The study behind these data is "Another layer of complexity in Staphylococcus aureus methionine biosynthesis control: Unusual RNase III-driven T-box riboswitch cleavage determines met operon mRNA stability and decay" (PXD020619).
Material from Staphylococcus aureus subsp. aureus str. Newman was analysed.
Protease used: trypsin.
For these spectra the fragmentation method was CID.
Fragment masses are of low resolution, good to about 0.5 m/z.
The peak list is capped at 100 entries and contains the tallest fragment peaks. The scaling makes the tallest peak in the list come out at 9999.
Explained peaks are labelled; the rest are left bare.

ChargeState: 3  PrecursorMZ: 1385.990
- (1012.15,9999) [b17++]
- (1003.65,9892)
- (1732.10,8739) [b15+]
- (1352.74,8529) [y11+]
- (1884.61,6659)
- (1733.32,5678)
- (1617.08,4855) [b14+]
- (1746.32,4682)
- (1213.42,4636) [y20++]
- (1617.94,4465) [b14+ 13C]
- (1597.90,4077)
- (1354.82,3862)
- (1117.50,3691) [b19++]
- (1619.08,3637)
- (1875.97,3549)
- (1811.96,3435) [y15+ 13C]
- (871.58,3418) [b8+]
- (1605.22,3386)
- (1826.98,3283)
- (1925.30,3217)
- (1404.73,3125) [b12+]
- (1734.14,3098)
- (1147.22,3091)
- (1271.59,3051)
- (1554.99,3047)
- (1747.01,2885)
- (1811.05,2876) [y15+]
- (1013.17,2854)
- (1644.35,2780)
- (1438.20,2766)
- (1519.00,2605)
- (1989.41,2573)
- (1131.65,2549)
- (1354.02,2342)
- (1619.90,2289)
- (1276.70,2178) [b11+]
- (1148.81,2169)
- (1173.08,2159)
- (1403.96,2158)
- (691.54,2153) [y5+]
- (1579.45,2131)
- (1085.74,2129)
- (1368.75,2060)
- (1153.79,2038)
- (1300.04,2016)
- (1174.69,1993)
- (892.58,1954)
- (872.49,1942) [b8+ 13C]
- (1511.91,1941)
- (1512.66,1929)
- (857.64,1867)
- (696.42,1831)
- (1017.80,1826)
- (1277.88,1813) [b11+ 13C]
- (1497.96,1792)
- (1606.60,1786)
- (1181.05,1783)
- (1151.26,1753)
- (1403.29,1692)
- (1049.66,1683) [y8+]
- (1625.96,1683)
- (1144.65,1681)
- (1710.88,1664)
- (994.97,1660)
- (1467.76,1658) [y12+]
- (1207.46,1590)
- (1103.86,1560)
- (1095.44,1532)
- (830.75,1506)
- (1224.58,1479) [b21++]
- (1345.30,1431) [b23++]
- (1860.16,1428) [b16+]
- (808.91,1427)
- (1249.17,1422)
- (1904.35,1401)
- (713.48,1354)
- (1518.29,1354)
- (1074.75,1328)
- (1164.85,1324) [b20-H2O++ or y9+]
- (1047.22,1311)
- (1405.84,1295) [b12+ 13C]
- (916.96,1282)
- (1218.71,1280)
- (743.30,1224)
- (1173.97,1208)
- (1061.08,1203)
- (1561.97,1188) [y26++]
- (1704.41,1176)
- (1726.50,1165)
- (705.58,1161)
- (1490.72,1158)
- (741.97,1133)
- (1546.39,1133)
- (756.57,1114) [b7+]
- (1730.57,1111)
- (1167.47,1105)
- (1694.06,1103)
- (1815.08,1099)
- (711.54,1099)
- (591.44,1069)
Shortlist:
1. RTAAEQVDYLEQLVDKYPIITIEDGMDENDWDGWK	0.99
Theoretical neutral mass: 4154.9419 Da
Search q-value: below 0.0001
Protein's organism: Staphylococcus aureus